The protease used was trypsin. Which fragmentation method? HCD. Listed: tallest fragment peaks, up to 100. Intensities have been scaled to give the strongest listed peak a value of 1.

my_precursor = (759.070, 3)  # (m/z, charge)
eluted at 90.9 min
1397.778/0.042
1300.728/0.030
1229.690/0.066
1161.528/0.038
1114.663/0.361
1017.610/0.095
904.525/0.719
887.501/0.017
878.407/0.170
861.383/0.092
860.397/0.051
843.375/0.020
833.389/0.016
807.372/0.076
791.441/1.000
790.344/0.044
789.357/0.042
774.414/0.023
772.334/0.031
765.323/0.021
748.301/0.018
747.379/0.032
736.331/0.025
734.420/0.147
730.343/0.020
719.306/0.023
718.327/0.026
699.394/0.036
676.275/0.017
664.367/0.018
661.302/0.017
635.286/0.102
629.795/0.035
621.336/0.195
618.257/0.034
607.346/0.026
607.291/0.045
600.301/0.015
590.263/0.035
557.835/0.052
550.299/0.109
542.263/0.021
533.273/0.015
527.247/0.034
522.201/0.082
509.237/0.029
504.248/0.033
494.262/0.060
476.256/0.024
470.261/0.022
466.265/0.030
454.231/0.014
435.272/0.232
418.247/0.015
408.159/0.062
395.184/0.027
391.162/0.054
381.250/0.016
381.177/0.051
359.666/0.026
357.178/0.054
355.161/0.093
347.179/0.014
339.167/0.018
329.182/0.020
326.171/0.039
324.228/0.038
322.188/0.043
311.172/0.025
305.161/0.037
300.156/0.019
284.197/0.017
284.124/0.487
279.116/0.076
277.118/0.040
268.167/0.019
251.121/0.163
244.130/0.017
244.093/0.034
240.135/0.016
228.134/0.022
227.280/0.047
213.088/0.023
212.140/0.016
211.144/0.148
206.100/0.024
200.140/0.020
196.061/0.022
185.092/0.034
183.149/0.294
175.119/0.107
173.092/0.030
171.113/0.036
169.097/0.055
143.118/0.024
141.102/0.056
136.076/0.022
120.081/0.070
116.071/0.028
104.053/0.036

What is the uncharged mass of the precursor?
The neutral mass is 2274.188 Da, from (m/z − 1.00728) × 3.

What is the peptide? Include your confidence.
1. MFENITAAPADPILGLADLFR (confidence 90%)

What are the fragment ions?
175.119 → y1
322.188 → y2
435.272 → y3
550.299 → y4
621.336 → y5
311.172 → y5^2
734.420 → y6
791.441 → y7
904.525 → y8
1017.610 → y9
1114.663 → y10
557.835 → y10^2
1229.690 → y11
1300.728 → y12
1397.778 → y13
699.394 → y13^2
279.116 → b2
408.159 → b3
522.201 → b4
635.286 → b5
736.331 → b6
807.372 → b7
878.407 → b8
1161.528 → b11
305.161 → y2-17
418.247 → y3-17
533.273 → y4-17
774.414 → y7-17
887.501 → y8-17
618.257 → b5-17
718.327 → b6-18
719.306 → b6-17
789.357 → b7-18
790.344 → b7-17
860.397 → b8-18
861.383 → b8-17
251.121 → a2
607.291 → a5
141.102 → internal AP-28
143.118 → internal LG-28
169.097 → internal AP
171.113 → internal LG
173.092 → internal TA
183.149 → internal PI-28
185.092 → internal DP-28
200.140 → internal NI-28
211.144 → internal PI
213.088 → internal DP
228.134 → internal NI
240.135 → internal AAP
244.093 → internal EN
244.130 → internal TAA
277.118 → internal FE
284.124 → internal PAD
284.197 → internal ILG
300.156 → internal LAD
324.228 → internal PIL
326.171 → internal DPI
329.182 → internal NIT
339.167 → internal ENI-18
355.161 → internal APAD
357.178 → internal ENI
381.177 → internal PADP
381.250 → internal PILG
391.162 → internal FEN
494.262 → internal PADPI
504.248 → internal FENI
607.346 → internal PADPIL
104.053 → immonium M
120.081 → immonium F

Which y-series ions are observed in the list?
y1, y2, y3, y4, y5, y6, y7, y8, y9, y10, y11, y12 and y13.

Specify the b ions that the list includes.
b2, b3, b4, b5, b6, b7, b8 and b11.